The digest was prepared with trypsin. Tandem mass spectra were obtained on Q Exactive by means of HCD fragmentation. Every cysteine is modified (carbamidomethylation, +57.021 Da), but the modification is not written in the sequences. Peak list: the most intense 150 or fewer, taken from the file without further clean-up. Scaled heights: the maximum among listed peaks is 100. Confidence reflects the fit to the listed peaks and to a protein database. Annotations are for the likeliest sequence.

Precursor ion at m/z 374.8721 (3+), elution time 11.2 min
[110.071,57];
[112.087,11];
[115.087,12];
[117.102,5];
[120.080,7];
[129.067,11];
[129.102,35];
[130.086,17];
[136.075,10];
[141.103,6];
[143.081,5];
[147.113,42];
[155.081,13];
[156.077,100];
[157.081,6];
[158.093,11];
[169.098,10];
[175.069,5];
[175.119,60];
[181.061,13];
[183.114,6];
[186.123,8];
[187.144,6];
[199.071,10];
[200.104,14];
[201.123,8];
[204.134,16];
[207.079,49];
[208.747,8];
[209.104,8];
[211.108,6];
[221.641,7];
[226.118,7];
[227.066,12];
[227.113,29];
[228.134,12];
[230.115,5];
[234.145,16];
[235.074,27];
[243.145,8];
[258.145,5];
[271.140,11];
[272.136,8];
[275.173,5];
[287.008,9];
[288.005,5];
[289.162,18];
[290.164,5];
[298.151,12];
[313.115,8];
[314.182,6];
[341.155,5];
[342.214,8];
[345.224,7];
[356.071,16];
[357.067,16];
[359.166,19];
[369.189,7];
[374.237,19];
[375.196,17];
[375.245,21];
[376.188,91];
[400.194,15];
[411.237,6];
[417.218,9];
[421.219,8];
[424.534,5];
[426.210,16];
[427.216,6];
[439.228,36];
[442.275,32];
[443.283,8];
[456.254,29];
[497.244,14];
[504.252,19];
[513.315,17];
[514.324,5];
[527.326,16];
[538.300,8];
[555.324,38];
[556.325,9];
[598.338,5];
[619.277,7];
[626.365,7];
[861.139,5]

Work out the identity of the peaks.
Imm-H	110.071
y1	156.077
y1 isotope	157.081
b2-NH3	169.098
b2	186.123
int(AAG)	200.104
y2-H2O	209.104
b3-NH3	226.118
y2	227.113
b3	243.145
int(GVN)	271.140
y3	298.151
b4	342.214
y4	369.189
y5	426.210
y5 isotope	427.216
b5-NH3	439.228
b5	456.254
y6	497.244
a6	527.326
b6-NH3	538.300
b6	555.324
b6 isotope	556.325
b7	626.365

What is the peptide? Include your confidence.
KGGVNVAAGAAAH
Certainty: very high, 99%
Close rivals: nothing close

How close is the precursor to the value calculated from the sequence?
Calculated m/z: 374.8720; error: +0.3 ppm.

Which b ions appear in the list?
b2, b3, b4, b5, b6 and b7.